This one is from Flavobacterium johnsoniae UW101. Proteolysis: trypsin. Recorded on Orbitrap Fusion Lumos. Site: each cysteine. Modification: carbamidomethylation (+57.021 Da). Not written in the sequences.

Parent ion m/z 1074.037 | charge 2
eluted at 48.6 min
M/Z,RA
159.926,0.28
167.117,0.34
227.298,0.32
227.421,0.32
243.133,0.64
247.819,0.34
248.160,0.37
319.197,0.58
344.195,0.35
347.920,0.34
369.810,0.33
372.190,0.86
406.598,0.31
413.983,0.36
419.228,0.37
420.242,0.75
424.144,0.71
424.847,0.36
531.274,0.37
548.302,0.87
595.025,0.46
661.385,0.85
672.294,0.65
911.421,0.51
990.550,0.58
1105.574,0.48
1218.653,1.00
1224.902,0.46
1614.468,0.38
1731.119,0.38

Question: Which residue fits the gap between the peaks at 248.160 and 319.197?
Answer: The observed gap, 71.037, agrees with the residue mass of alanine (A), 71.037.

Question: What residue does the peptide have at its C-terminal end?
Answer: K, lysine.

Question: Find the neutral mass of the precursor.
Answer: (m/z − 1.00728) × 2 = 2146.059 Da.

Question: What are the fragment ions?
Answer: 248.160: y2; 319.197: y3; 420.242: y4; 548.302: y5; 661.385: y6; 990.550: y9; 1105.574: y10; 1218.653: y11; 372.190: b3; 672.294: b6; 531.274: y5-NH3; 911.421: b9-H2O; 344.195: a3; 243.133: int(IE)

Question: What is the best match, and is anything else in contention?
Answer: {"(pyro)-QFIENGGTVLDESLIQTATK": "secure, 99%"}

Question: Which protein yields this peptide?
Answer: Nitrogen-fixing NifU domain protein (Fjoh_1676, A5FJB7), residues 188 to 207.